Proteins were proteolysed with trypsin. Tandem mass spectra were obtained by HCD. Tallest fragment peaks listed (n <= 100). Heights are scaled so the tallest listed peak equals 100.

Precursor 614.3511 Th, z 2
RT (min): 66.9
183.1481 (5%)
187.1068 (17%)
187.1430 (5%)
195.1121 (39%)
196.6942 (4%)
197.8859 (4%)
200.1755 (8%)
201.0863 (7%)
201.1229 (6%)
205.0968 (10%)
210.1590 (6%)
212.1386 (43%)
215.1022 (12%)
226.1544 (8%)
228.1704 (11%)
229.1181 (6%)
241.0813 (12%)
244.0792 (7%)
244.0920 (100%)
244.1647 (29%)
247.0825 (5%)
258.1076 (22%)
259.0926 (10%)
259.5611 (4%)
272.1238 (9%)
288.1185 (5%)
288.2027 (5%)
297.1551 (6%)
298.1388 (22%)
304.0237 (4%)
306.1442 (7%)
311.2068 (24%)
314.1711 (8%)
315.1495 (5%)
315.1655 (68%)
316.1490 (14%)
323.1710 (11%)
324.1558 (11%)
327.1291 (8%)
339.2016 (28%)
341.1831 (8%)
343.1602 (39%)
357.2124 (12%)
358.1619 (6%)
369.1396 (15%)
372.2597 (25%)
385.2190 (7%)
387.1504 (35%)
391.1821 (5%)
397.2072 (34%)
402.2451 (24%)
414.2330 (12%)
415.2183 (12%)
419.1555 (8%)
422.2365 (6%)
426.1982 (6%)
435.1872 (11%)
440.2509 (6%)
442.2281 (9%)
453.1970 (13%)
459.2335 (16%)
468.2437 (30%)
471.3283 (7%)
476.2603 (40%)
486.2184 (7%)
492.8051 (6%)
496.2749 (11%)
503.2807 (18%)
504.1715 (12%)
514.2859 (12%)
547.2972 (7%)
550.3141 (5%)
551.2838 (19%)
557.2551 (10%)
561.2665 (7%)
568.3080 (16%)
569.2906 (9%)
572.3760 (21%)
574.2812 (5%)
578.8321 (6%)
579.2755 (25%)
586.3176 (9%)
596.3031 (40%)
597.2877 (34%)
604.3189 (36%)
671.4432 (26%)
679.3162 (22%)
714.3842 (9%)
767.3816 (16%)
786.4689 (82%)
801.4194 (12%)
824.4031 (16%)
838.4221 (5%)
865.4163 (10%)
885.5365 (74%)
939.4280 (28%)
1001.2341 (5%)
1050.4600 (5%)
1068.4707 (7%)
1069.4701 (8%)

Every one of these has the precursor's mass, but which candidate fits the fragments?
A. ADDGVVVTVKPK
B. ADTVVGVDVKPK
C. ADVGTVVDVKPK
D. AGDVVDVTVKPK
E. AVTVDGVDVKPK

Answer D: AGDVVDVTVKPK.

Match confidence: very high, 99%
Annotation: 244.16 y2+ | 372.26 y3+ | 471.33 y4+ | 572.38 y5+ | 671.44 y6+ | 786.47 y7+ | 885.54 y8+ | 492.81 y9++ | 550.31 y10++ | 578.83 y11++ | 244.09 b3+ | 343.16 b4+ | 442.23 b5+ | 557.26 b6+ | 226.15 y2-H2O+ | 838.42 b9-H2O+ | 315.17 a4+ | 414.23 a5+ | 272.12 int GDV | 298.14 int DVT-H2O | 314.17 int DVV | 316.15 int DVT | 415.22 int VDVT